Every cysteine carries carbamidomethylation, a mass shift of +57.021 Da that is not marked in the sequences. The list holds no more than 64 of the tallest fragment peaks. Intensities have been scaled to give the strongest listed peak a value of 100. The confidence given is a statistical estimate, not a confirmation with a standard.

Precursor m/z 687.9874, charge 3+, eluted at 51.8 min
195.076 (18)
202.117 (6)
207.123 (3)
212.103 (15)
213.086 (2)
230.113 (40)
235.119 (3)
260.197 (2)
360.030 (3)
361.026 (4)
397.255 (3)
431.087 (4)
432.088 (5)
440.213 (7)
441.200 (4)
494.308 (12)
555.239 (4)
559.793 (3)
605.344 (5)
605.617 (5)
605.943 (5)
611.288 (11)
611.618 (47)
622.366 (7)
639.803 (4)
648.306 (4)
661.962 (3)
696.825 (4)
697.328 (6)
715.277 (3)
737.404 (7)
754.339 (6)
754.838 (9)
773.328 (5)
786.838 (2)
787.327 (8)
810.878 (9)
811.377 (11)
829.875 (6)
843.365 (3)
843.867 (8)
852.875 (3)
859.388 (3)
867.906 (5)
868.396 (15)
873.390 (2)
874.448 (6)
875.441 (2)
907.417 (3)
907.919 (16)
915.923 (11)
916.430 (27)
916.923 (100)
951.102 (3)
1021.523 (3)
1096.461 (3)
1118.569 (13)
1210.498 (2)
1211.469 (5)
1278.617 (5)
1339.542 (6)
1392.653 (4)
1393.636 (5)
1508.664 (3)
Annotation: a2 (202.117); internal-PH-CO (207.123); b2-H2O (212.103); b2-NH3 (213.086); b2 (230.113); internal-PH (235.119); y2 (260.197); y3 (397.255); internal-PNLD (440.213); y4 (494.308); internal-PNLDN[+0.9840] (555.239); y9^2+ (559.793); y5-NH3 (605.344); y15^3+ (611.618); y5 (622.366); y10^2+ (639.803); y11^2+ (697.328); y6 (737.404); y12^2+ (754.838); y13^2+ (811.377); y14-H2O^2+ (859.388); y14^2+ (868.396); y7 (874.448); y15-H2O^2+ (907.919); y15^2+ (916.923); y8 (1021.523); y9 (1118.569); y10 (1278.617); y11 (1393.636); y12 (1508.664)
Assignment: TQPNLDN[+0.9840]CPFHDQPHLK
Confidence: medium
Could also be: TQPN[+0.9840]LDNCPFHDQPHLK [very low]
Species: Homo sapiens

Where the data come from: Derived from Homo sapiens. Sample conditions: material: cerebrospinal fluid microvesicles. The peptides result from digestion with trypsin. Which fragmentation method? HCD.